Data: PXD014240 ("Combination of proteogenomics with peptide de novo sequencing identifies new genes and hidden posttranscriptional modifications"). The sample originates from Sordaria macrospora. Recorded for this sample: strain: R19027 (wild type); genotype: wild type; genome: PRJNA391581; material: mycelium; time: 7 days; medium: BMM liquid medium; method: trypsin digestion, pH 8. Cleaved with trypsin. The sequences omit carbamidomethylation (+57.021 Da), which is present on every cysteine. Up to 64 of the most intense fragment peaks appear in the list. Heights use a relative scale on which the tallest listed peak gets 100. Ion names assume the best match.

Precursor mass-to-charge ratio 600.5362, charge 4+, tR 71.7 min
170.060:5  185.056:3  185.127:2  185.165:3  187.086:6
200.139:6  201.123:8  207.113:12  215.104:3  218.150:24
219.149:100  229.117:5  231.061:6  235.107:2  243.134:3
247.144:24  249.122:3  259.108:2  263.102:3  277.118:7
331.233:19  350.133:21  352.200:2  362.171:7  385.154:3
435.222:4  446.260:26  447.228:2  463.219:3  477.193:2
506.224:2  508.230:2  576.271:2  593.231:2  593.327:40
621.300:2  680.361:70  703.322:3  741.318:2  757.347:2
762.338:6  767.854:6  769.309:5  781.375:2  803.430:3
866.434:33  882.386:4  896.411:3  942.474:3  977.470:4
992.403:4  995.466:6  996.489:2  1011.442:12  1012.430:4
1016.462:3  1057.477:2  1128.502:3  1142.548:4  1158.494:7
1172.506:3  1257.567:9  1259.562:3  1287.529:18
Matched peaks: 185.13 int. IA, 200.14 y2-H2O, 201.12 y2-NH3, 207.11 int. SF-CO, 215.10 int. VD, 218.15 y2, 219.15 a2, 229.12 int. DI, 231.06 int. DD, 235.11 int. SF, 243.13 int. LE, 247.14 b2, 249.12 int. EF-CO, 259.11 int. EF-H2O, 263.10 int. FD, 277.12 int. EF, 331.23 y3, 350.13 int. SFD, 362.17 b3, 446.26 y4, 463.22 int. SFDI, 477.19 b4, 508.23 b9(2+), 593.33 y5, 680.36 y6, 866.43 y7, 977.47 y8-H2O, 1142.55 y9, 1257.57 b11
Candidate: FVDDDGKTHLEFEWSFDIAK, 0.99
Theoretical neutral mass: 2398.1117 Da; Error: +1.6 ppm; Matched intensity: 76%; Backbone bonds with an ion: 11 of 19; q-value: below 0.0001; Organism: Sordaria macrospora; Precursor neutral mass: 2398.116 Da